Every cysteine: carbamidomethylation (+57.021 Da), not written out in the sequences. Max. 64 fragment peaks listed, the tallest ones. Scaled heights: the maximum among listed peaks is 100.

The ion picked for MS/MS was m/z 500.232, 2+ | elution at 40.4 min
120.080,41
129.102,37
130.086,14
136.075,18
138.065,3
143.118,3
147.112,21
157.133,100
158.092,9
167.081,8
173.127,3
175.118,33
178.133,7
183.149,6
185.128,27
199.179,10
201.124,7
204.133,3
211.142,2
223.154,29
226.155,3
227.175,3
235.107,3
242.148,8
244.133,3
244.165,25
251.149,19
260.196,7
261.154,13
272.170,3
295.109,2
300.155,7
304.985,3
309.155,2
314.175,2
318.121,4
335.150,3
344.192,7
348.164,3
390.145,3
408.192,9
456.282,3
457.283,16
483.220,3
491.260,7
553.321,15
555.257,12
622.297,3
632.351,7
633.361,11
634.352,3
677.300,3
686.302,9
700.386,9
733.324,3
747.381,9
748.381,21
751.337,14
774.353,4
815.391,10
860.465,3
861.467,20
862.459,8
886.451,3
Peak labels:
147.112  y(1)
261.154  y(2)
408.192  y(3)
555.257  y(4)
686.302  y(5)
185.128  b(2)
314.175  b(3)
129.102  y(1)-H2O
130.086  y(1)-NH3
244.133  y(2)-NH3
344.192  y(3)-CH4SO
491.260  y(4)-CH4SO
622.297  y(5)-CH4SO
751.337  y(6)-CH4SO
157.133  a(2)
120.080  imm F
Peptide call: AIEMFM(ox)NK
Match probability: 0.99
Modified residues: oxidation on M6; Matched intensity: 45%; Bonds covered: 6 of 7; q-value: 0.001; Species: Mus musculus

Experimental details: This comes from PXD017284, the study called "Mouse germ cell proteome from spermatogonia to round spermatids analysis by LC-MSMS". The biological material was derived from Mus musculus. Sample details: material: male germ cells; fraction: fraction 3. The enzyme used for digestion was trypsin. Tandem mass spectra were obtained on Q Exactive HF by means of HCD fragmentation.